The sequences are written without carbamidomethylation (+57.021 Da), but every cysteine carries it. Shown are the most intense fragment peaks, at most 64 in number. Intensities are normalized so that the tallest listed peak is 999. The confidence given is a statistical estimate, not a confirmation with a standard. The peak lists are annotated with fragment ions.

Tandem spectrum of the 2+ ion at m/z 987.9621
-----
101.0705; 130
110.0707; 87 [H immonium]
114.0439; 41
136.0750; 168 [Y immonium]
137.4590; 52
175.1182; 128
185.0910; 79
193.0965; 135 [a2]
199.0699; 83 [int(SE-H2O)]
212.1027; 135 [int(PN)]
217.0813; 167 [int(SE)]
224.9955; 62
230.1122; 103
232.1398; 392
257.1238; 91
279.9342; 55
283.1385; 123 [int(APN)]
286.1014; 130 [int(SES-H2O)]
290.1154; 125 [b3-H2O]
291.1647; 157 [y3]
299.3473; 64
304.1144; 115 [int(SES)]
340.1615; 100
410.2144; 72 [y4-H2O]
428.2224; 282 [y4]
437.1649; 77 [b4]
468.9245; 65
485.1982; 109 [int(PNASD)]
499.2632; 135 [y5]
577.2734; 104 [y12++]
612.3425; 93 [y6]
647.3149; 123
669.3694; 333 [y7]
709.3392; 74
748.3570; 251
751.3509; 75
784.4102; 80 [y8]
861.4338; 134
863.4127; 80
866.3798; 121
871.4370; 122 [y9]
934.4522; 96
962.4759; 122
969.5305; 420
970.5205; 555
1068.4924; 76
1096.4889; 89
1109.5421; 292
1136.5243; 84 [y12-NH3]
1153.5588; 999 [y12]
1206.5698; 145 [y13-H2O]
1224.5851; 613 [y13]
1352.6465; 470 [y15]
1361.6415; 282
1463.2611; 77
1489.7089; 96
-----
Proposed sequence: GYSESVGAAPNASDGLAHSGK (confidence 99%)
Monoisotopic mass: 1973.9079 Da
Error: +0.9 ppm
Intensity explained: 54%
Bonds covered: 11 of 20
Observed mass: 1973.910 Da
Residues whose order the peaks leave open: G1-E4, S5-V6, G7-A8, P10-A12, S19-K21

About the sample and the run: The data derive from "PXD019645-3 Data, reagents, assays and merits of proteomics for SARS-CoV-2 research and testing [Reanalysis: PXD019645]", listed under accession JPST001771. Recorded for this sample: material: cells. Protein cleavage by trypsin. Note that the instrument was Orbitrap Fusion Lumos.